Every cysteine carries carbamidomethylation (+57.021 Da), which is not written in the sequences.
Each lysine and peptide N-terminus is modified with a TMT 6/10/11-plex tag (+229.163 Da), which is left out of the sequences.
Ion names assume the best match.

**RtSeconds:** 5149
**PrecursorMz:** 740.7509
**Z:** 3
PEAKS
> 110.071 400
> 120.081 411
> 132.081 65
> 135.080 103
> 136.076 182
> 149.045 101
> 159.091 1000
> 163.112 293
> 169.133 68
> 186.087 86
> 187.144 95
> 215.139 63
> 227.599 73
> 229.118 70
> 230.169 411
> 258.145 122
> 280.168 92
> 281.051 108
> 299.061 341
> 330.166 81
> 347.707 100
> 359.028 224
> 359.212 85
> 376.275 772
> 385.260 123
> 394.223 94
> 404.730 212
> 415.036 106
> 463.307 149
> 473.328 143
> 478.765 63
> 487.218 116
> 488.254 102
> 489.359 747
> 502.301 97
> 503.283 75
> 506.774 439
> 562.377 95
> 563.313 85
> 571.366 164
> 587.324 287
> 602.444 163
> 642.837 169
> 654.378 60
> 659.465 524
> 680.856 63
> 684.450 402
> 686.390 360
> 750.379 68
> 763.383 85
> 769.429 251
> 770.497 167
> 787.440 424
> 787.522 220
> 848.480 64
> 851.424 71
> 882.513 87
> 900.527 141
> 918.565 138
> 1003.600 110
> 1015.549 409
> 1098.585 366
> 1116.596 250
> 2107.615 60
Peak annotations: 159.091 is imm(W), 376.275 is y1, 489.359 is y2, 659.465 is y4, 787.440 is b5, 230.169 is tag ion, 1015.549 is b7, 1098.585 is b8-H2O, 686.390 is b4, 587.324 is b3, 769.429 is b5-H2O, 1116.596 is b8, 787.522 is y5, 770.497 is y5-NH3, 602.444 is y3, 900.527 is b6, 918.565 is y6, 488.254 is b2, 187.144 is internal TI-CO, 882.513 is b6-H2O, 186.087 is internal QG, 359.212 is b1, 330.166 is internal TID, 229.118 is internal EV, 215.139 is internal TI
Proposed sequence: EEVVTIDTWMQGLLK
Conf.: confident
Mods: only the fixed ones
Elemental formula: C95[13C]8H168N20[15N]2O29S
Matched intensity: 56%
Backbone bonds with an ion: 14 of 14
Precursor neutral mass: 2219.231 Da
Order not shown by the fragments: none

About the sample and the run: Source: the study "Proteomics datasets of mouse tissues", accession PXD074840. Sampled organism(s): Mus musculus. Recorded for this sample: strain: C57BL/6N; sex: male and female mixed in TMT set. Proteolysis: trypsin. Instrument used: Orbitrap Exploris 240. Fragmentation used: HCD.